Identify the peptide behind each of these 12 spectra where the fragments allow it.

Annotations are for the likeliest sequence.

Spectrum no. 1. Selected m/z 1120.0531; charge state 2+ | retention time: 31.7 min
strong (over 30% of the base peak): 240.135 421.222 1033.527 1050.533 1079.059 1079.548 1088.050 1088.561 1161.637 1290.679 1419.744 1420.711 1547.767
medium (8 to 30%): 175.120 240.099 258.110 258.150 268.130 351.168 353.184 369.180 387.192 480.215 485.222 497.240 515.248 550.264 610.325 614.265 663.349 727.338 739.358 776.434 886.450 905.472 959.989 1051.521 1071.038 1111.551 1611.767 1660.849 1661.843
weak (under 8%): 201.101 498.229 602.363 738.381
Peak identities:
* 175.120 = y1 +R
* 485.222 = y3 +YM[Oxidation]
* 614.265 = y4 +E
* 727.338 = y5 +L
* 1611.767 = y12
* 258.150 = b2 +EK
* 387.192 = b3 +E
* 515.248 = b4 +Q
* 421.222 = y3-CH4SO
* 550.264 = y4-CH4SO
* 663.349 = y5-CH4SO
* 776.434 = y6-CH4SO
* 1079.548 = y8-H2O
* 1161.637 = y9-CH4SO
* 1290.679 = y10-CH4SO
* 240.135 = b2-H2O
* 369.180 = b3-H2O
* 497.240 = b4-H2O
* 498.229 = b4-NH3
* 610.325 = b5-H2O
* 738.381 = b6-H2O
* 739.358 = b6-NH3
* 1111.551 = precursor-NH3++
Call: EKEQLQEEKQELLEYM[Oxidation]R 99%
Intensity explained: 45%
Neutral mass: 2238.092 Da
Stretches of unproven order: E1-K2, Q6-L12, Y15-M16

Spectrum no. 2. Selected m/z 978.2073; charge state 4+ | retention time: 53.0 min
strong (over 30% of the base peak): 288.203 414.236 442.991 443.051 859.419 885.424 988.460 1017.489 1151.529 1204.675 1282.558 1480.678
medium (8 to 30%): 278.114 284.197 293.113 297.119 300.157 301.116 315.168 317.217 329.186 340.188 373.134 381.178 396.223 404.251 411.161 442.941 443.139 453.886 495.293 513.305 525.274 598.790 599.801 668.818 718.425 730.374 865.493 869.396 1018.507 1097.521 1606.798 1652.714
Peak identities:
* 317.217 = y3 +GLK
* 404.251 = y4 +S
* 730.374 = y6 +YY
* 859.419 = y7 +E
* 988.460 = y8 +E
* 1151.529 = y9 +Y
* 1282.558 = y10 +M
* 1480.678 = y12 +PT
* 1652.714 = y14 +GD
* 414.236 = b5
* 513.305 = b6 +V
* 885.424 = b9 +EDQ
* 1097.521 = b11 +PD
* 396.223 = b5-H2O
* 495.293 = b6-H2O
* 278.114 = int(YN)
* 284.197 = int(AVL)
* 293.113 = int(YE)
* 300.157 = int(AVE)
* 301.116 = int(QGD)
* 315.168 = int(GSVA)
* 373.134 = int(EDQ)
Call: VGSVAVEDQPDVSAVLSAYNQQGDPTMYEEYYSGLK 90%
Intensity explained: 51%
Neutral mass: 3908.800 Da
Stretches of unproven order: V1-A5, E7-Q9, P10-D11, V12-Q22, G23-D24, P25-T26, G34-K36

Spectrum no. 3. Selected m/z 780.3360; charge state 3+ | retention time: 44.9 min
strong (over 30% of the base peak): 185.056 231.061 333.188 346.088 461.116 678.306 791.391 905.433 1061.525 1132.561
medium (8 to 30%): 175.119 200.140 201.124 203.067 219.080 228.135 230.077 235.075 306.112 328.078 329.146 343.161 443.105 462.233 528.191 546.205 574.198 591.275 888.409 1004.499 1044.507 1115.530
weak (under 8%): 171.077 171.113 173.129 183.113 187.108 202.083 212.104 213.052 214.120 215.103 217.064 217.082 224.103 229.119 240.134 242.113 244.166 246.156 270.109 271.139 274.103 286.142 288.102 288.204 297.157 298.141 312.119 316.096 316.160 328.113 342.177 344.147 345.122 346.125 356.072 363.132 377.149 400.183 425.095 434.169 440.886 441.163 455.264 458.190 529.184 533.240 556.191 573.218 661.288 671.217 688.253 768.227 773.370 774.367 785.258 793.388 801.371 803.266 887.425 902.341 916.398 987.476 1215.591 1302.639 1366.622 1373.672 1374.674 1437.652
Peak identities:
* 175.119 = y1 +R
* 246.156 = y2 +A
* 333.188 = y3 +S
* 462.233 = y4 +E
* 591.275 = y5 +E
* 678.306 = y6 +S
* 791.391 = y7 +L
* 905.433 = y8 +N
* 1004.499 = y9 +V
* 1061.525 = y10 +G
* 1132.561 = y11 +A
* 1366.622 = y13 +SM[Oxidation]
* 231.061 = b2 +DD
* 346.088 = b3 +D
* 461.116 = b4 +D
* 574.198 = b5 +I
* 803.266 = b7 +ND
* 902.341 = b8 +V
* 316.160 = y3-NH3
* 774.367 = y7-NH3
* 887.425 = y8-H2O
* 888.409 = y8-NH3
* 987.476 = y9-NH3
* 1044.507 = y10-NH3
* 1115.530 = y11-NH3
* 1215.591 = y12-CH4SO
* 1373.672 = y14-CH4SO
* 213.052 = b2-H2O
* 328.078 = b3-H2O
* 443.105 = b4-H2O
* 556.191 = b5-H2O
* 671.217 = b6-NH3
* 785.258 = b7-H2O
* 203.067 = a2
* 546.205 = a5
* 171.113 = int(VA)
* 173.129 = int(LS-CO)
* 183.113 = int(LS-H2O)
* 187.108 = int(DV-CO)
* 200.140 = int(IN-CO)
* 201.124 = int(LS)
* 202.083 = int(ND-CO)
* 214.120 = int(VN)
* 215.103 = int(DV)
* 217.064 = int(SM[Oxidation]-H2O)
* 217.082 = int(SE)
* 219.080 = int(M[Oxidation]A)
* 228.135 = int(IN)
* 229.119 = int(DI)
* 230.077 = int(ND)
* 235.075 = int(SM[Oxidation])
* 271.139 = int(GVN)
* 286.142 = int(DVA)
* 288.102 = int(ASM[Oxidation]-H2O)
* 306.112 = int(ASM[Oxidation])
* 328.113 = int(SEE-H2O)
* 329.146 = int(NDV)
* 342.177 = int(AGVN)
* 343.161 = int(DIN)
* 344.147 = int(DDI)
* 346.125 = int(SEE)
* 363.132 = int(SM[Oxidation]AG)
* 377.149 = int(ASM[Oxidation]A)
* 400.183 = int(NDVA)
* 458.190 = int(DDIN)
* 1374.674 = y14-CH4SO M+1
Call: DDDDINDVASM[Oxidation]AGVNLSEESAR 99%
Intensity explained: 85%
Neutral mass: 2337.986 Da
Stretches of unproven order: N6-D7, S10-M11

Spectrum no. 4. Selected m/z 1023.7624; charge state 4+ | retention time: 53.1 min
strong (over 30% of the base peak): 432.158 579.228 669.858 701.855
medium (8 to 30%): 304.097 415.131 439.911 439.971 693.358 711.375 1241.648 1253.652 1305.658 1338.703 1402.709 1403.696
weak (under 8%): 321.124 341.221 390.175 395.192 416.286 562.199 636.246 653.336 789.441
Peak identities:
* 416.286 = y4
* 789.441 = y8
* 1305.658 = y13
* 653.336 = y13++
* 1402.709 = y14 +P
* 701.855 = y14++
* 304.097 = b2 +[Acetyl]-M[Oxidation]N
* 432.158 = b3 +Q
* 579.228 = b4 +F
* 636.246 = b5 +G
* 1241.648 = y13-CH4SO
* 1338.703 = y14-CH4SO
* 669.858 = y14-CH4SO++
* 415.131 = b3-NH3
* 562.199 = b4-NH3
* 341.221 = int(LIN)
* 395.192 = int(PEPA)
Call: [Acetyl]-M[Oxidation]NQFGPSALINLSNFSSIKPEPASTPPQGSM[Oxidation]ANSTAVVK 60%; alternatively something unlisted 40%
Neutral mass: 4091.020 Da

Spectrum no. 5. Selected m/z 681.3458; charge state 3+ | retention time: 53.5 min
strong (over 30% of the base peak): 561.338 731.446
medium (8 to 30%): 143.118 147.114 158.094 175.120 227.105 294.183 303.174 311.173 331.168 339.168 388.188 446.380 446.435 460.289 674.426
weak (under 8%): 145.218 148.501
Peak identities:
* 175.120 = y1 +R
* 460.289 = y4 +TAL
* 561.338 = y5 +T
* 674.426 = y6 +L
* 731.446 = y7 +G
* 339.168 = b3 +[Gln->pyro-Glu]-QNI
* 158.094 = y1-NH3
* 311.173 = a3
* 227.105 = int(PE)
Call: [Gln->pyro-Glu]-QNIDNLM[Oxidation]TPEGVGLTTALR 90%
Intensity explained: 69%
Neutral mass: 2041.016 Da
Stretches of unproven order: Q1-I3, D4-V12, T16-L18

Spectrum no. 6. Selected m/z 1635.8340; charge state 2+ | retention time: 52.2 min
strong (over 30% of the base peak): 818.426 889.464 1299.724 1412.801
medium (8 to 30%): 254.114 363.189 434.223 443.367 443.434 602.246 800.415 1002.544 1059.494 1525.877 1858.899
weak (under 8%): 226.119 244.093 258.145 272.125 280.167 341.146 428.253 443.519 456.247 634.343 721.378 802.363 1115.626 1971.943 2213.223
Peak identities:
* 363.189 = y3 +SEK
* 434.223 = y4 +A
* 634.343 = y6 +SL
* 721.378 = y7 +S
* 818.426 = y8 +P
* 889.464 = y9 +A
* 1002.544 = y10 +I
* 1115.626 = y11 +I
* 1299.724 = y13 +PS
* 1412.801 = y14 +L
* 1525.877 = y15 +I
* 602.246 = b5
* 802.363 = b7 +SI
* 1059.494 = b10 +TGV
* 1858.899 = b18
* 1971.943 = b19 +L
* 258.145 = y2-H2O
* 800.415 = y8-H2O
* 226.119 = b2-H2O
* 341.146 = b3-H2O
* 244.093 = int(DQ)
* 254.114 = int(PSS-H2O)
* 272.125 = int(PSS)
* 456.247 = int(PSSLA)
Call: DKDQDSITGVSENGEGIILPSIIAPSSLASEK 90%
Intensity explained: 88%
Neutral mass: 3269.653 Da
Stretches of unproven order: D1-D5, S6-I7, T8-V10, S11-I17, P20-S21, S27-L28, S30-K32

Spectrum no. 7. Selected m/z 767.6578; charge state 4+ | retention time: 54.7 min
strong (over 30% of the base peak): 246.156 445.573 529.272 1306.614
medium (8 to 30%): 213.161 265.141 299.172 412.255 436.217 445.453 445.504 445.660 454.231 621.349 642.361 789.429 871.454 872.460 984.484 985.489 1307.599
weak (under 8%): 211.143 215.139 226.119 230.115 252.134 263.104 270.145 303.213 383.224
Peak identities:
* 529.272 = y4
* 265.141 = y4++
* 642.361 = y5 +L
* 789.429 = y6 +F
* 213.161 = b2 +IV
* 252.134 = int(ATP-H2O)
* 270.145 = int(ATP)
* 299.172 = int(LGQ)
* 454.231 = int(PPSAT)
Call: IVLGQPPSATPTAILTQDSLQM[Oxidation]FLPQER 60%; alternatively something unlisted 40%
Neutral mass: 3066.602 Da

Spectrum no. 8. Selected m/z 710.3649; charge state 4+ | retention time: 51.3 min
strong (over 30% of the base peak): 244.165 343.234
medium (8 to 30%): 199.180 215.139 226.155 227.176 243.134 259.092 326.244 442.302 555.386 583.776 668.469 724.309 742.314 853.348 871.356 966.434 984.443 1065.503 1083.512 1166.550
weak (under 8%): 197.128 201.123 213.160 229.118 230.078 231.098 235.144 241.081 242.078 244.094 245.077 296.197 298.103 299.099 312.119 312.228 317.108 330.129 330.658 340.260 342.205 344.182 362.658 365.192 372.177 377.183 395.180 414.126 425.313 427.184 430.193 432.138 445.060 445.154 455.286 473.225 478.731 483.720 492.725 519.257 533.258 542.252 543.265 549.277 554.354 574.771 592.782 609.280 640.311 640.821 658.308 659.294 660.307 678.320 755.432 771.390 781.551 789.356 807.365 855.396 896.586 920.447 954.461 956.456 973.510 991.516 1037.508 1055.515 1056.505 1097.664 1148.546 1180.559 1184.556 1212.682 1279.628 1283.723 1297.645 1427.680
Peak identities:
* 244.165 = y2 +PK
* 343.234 = y3 +V
* 442.302 = y4 +V
* 555.386 = y5 +L
* 668.469 = y6 +L
* 781.551 = y7 +I
* 896.586 = y8 +D
* 1097.664 = y11 +GGS
* 1212.682 = y12 +D
* 1283.723 = y13 +A
* 742.314 = b6
* 871.356 = b7 +E
* 984.443 = b8 +L
* 492.725 = b8++
* 1083.512 = b9 +V
* 542.252 = b9++
* 1184.556 = b10 +T
* 592.782 = b10++
* 1297.645 = b11 +L
* 226.155 = y2-H2O
* 365.192 = b3-H2O
* 609.280 = b5-H2O
* 678.320 = b6-CH4SO
* 724.309 = b6-H2O
* 362.658 = b6-H2O++
* 807.365 = b7-CH4SO
* 853.348 = b7-H2O
* 427.184 = b7-H2O++
* 920.447 = b8-CH4SO
* 966.434 = b8-H2O
* 483.720 = b8-H2O++
* 1065.503 = b9-H2O
* 533.258 = b9-H2O++
* 1166.550 = b10-H2O
* 583.776 = b10-H2O++
* 1279.628 = b11-H2O
* 640.311 = b11-H2O++
* 640.821 = b11-NH3++
* 1055.515 = a9
* 197.128 = int(VP)
* 199.180 = int(IL-CO)
* 201.123 = int(VT)
* 213.160 = int(LV)
* 215.139 = int(TL)
* 227.176 = int(IL)
* 229.118 = int(DI)
* 230.078 = int(DGG)
* 231.098 = int(EE-CO)
* 241.081 = int(EE-H2O)
* 243.134 = int(EL)
* 244.094 = int(ADG)
* 245.077 = int(DE)
* 259.092 = int(EE)
* 296.197 = int(VVP)
* 312.119 = int(EEA-H2O)
* 312.228 = int(LVV)
* 317.108 = int(DGGS)
* 326.244 = int(LLV)
* 330.129 = int(EEA)
* 340.260 = int(ILL)
* 344.182 = int(TLE)
* 372.177 = int(LEE)
* 425.313 = int(LLVV)
* 445.154 = int(EEAD)
* 455.286 = int(DILL)
* 473.225 = int(TLEE)
Call: EPRPM[Oxidation]DELVTLEEADGGSDILLVVPK 99%
Intensity explained: 83%
Neutral mass: 2837.430 Da
Stretches of unproven order: E1-D6, G16-S18, P25-K26

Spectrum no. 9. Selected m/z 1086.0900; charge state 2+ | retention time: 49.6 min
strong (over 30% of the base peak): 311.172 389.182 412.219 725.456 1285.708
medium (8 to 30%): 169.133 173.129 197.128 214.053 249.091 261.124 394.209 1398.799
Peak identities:
* 725.456 = y7
* 1285.708 = y12
* 1398.799 = y13 +I
* 249.091 = b2 +TM[Oxidation]
* 169.133 = int(PV-CO)
* 197.128 = int(PV)
* 311.172 = int(PVN)
* 412.219 = int(PVNT)
Call: TM[Oxidation]PVNTIIPTSQFPPASILK 60%; alternatively something unlisted 40%
Neutral mass: 2170.165 Da

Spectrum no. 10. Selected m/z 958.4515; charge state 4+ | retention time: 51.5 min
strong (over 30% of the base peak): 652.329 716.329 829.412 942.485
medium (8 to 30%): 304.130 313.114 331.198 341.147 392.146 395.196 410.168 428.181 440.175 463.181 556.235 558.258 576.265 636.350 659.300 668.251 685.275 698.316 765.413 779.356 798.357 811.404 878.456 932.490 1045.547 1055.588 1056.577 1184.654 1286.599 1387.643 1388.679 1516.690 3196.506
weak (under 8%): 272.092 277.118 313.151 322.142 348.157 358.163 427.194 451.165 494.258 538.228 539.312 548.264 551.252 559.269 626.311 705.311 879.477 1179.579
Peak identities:
* 395.196 = y3 +M[Oxidation]TK
* 558.258 = y4 +Y
* 659.300 = y5 +T
* 716.329 = y6 +G
* 829.412 = y7 +L
* 1055.588 = y9 +LL
* 348.157 = b3 +AFE
* 463.181 = b4 +D
* 576.265 = b5 +L
* 705.311 = b6 +E
* 331.198 = y3-CH4SO
* 494.258 = y4-CH4SO
* 652.329 = y6-CH4SO
* 698.316 = y6-H2O
* 765.413 = y7-CH4SO
* 811.404 = y7-H2O
* 1179.579 = y21-NH3++
* 304.130 = int(GTY-H2O)
* 322.142 = int(GTY)
* 341.147 = int(PEN)
* 358.163 = int(EDL)
* 392.146 = int(FED)
* 556.235 = int(PENSQ)
* 685.275 = int(PENSQE)
Call: AFEDLETDDFTTATGHINLPENSQELLLGTYM[Oxidation]TK 90%
Intensity explained: 61%
Neutral mass: 3829.777 Da
Stretches of unproven order: A1-E3, T7-E25, M32-K34

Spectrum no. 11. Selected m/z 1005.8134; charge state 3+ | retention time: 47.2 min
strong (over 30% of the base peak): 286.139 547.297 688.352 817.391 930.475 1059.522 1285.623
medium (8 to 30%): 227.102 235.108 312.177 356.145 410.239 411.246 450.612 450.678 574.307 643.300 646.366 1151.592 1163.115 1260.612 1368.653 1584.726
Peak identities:
* 312.177 = y2 +HR
* 411.246 = y3 +V
* 574.307 = y4 +Y
* 688.352 = y5 +N
* 817.391 = y6 +E
* 930.475 = y7 +I
* 1059.522 = y8 +E
* 1285.623 = y10 +PE
* 286.139 = b3 +GLD
* 1368.653 = y11-CH4SO
* 227.102 = int(PE)
* 356.145 = int(PEE)
* 410.239 = int(PAIQ)
* 547.297 = int(PAIQH)
* 646.366 = int(PAIQHV)
Call: GLDFPAIQHVINYDM[Oxidation]PEEIENYVHR 90%
Intensity explained: 80%
Neutral mass: 3014.418 Da
Stretches of unproven order: G1-D3, F4-M15, P16-E17, H24-R25

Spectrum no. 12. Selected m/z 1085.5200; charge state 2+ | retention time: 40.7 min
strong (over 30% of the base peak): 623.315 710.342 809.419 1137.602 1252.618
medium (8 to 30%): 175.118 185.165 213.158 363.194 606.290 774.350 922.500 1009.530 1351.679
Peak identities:
* 175.118 = y1 +R
* 363.194 = y3 +TS
* 623.315 = y5 +PY
* 710.342 = y6 +S
* 809.419 = y7 +V
* 922.500 = y8 +I
* 1009.530 = y9 +S
* 1137.602 = y10 +Q
* 1252.618 = y11 +D
* 1351.679 = y12 +V
* 213.158 = b2 +LV
* 606.290 = y5-NH3
* 185.165 = a2
Call: LVGSEDM[Oxidation]AVDQSIVSPYTSR 99%
Intensity explained: 96%
Neutral mass: 2169.025 Da
Stretches of unproven order: L1-V2, G3-A8, P16-Y17, T18-S19

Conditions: Sample species: Homo sapiens. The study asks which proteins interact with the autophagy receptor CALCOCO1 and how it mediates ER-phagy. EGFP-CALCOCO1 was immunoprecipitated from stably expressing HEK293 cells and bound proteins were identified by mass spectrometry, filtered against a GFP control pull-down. Sample conditions: strain: Flp-In T-REx HEK293; material: cell lysate; genotype: stable expression of EGFP-CALCOCO1; treatment: bait: EGFP-CALCOCO1; extract: GFP immunoprecipitate. Digest: trypsin. Precursors were fragmented using HCD; instrument: Q Exactive.